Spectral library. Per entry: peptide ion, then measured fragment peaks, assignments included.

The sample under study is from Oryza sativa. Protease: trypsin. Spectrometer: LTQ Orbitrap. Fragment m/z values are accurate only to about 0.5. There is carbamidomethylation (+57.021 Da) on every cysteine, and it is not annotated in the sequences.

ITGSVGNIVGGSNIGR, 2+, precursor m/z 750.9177
419.15 20
426.33 10
490.23 10
496.80 13
500.49 11
508.23 15
546.44 13 y_5
551.05 9
556.69 11
561.19 9
581.31 9
594.39 12
603.45 13 y_6
612.02 16
617.91 10
631.38 9
637.38 17
643.94 19 y_14^2
647.24 15
659.61 12
660.53 100 y_7
661.43 9 y_7 isotope
669.01 20
712.15 11
720.60 12
723.33 18
724.15 15
725.15 27
728.42 19
732.32 49
733.01 55
735.33 9
738.21 11
738.90 17
740.12 10
741.45 73 precursor-18^2
742.09 44
780.51 10
805.42 10
806.49 12
823.27 18
824.12 17
826.30 10
841.00 29
872.33 9 y_9
879.45 12
938.02 22
939.74 12
943.77 14
953.17 9
975.46 14
986.49 21 y_10
999.14 11
1010.64 27
1043.66 56 y_11
1078.95 13
1081.59 22
1082.83 9
1084.50 12
1138.55 22 b_13-18
1139.54 11
1197.03 10
1239.62 26
1371.83 14
Confidence: 0.99

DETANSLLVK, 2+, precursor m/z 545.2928
185.19 2
187.15 2
214.20 7
217.09 5 a_2
241.91 5
245.00 12 b_2
246.13 7 y_2
272.00 1
300.07 12
346.08 6 b_3
353.26 4
357.06 1
358.40 1
359.27 5 y_3
370.99 5
381.13 2
399.04 9 b_4-18
414.36 2
416.24 13
417.16 2
423.24 1
464.67 2
472.19 2 y_4
473.71 2
475.26 3
481.74 1
482.36 2
509.35 2
514.26 2
521.84 3
523.18 2
526.26 3
527.31 76
528.17 3
530.75 2
535.69 38
536.37 100 precursor-18^2
559.38 3 y_5
595.22 3
601.28 2
616.40 2
673.24 10 y_6
714.05 2
730.60 3
731.45 2
744.41 8 y_7
775.39 2
825.85 3
827.18 9 b_8-17
842.39 2
844.20 4 b_8
845.39 39 y_8
846.35 31
847.40 14
848.47 3
890.48 5
908.05 2
925.02 5
926.06 6
941.38 2
942.57 4
943.35 11 b_9
946.47 3
991.48 1
Confidence: 0.99